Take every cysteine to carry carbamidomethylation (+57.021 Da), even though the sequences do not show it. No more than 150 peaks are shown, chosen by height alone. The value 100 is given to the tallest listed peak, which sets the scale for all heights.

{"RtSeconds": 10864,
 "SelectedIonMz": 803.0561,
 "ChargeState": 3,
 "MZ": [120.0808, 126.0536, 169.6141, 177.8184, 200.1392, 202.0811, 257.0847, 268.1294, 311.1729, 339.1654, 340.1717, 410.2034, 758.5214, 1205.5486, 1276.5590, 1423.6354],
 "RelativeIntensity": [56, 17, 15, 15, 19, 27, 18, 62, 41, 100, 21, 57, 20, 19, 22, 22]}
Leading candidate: [Gln->pyro-Glu]-QGVAAFISNIFASESEDQQINR (prob. 0.90)
Mods: cyclisation to pyroglutamate on the N-terminus
Monoisotopic mass: 2406.1452 Da
Matched intensity: 81%
Bond coverage: 6 of 21
Protein: Type VI secretion system contractile sheath large subunit (PMI0748, B4ET60)
Position in protein: 48-69
Order not shown by the fragments: Q1-V3, F6-I10, S13-R22
Fragment matches: 339.1654 is b4 | 268.1294 is b3 | 410.2034 is b5 | 120.0808 is imm. F | 311.1729 is a4 | 202.0811 is SN internal | 1276.5590 is y11 | 1423.6354 is y12 | 340.1717 is b4 isotope | 1205.5486 is y10

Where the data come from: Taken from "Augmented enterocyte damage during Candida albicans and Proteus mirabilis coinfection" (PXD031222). The study covers Candida albicans and Proteus mirabilis HI4320. Experimental condition: strain: HI4320; medium: KBM cell culture medium; treatment: none (unconditioned medium); time: 5 h. enzyme=trypsin. MS instrument: Q Exactive HF.